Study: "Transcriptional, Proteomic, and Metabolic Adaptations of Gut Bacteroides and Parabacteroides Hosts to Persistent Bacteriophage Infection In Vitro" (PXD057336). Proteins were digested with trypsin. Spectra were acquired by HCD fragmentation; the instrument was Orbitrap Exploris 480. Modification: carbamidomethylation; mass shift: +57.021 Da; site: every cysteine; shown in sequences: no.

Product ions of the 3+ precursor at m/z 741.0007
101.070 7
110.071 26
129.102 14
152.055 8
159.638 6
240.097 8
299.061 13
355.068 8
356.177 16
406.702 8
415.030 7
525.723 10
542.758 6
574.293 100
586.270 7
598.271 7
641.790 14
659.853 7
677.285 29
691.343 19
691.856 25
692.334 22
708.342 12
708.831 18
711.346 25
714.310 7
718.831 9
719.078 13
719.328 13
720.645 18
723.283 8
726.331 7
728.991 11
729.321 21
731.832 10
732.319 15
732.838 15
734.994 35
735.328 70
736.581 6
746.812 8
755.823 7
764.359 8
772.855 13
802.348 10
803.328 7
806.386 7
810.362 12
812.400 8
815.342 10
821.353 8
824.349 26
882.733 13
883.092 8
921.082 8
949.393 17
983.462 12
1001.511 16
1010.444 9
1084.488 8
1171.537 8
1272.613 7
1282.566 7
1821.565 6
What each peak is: y(5) at 574.293 | y(6) at 711.346 | y(6) 2+ at 356.177 | y(7) at 812.400 | y(7) 2+ at 406.702 | y(9) at 983.462 | y(10) 2+ at 542.758 | y(11) at 1171.537 | y(11) 2+ at 586.270 | y(15) 2+ at 772.855 | b(5) at 677.285 | b(7) at 821.353 | b(8) at 949.393 | b(9) 2+ at 525.723 | b(14) 2+ at 755.823 | b(15) 2+ at 824.349 | b(7)-H2O at 803.328 | b(14)-H2O 2+ at 746.812 | b(15)-H2O 2+ at 815.342 | parent-H2O 3+ at 734.994 | parent-NH3 3+ at 735.328 | imm(Q) at 101.070 | imm(H) at 110.071
Sequence: REEFN(deam)GSQTSTGNTHPSNTR
Match confidence: 90%
Calculated monoisotopic mass: 2219.9792 Da | Precursor error: +0.5 ppm | Backbone bonds with an ion: 9 of 19 | Precursor neutral mass: 2219.980 Da | Order not shown by the fragments: R1-N5, G6-S7, G12-N13, P16-R20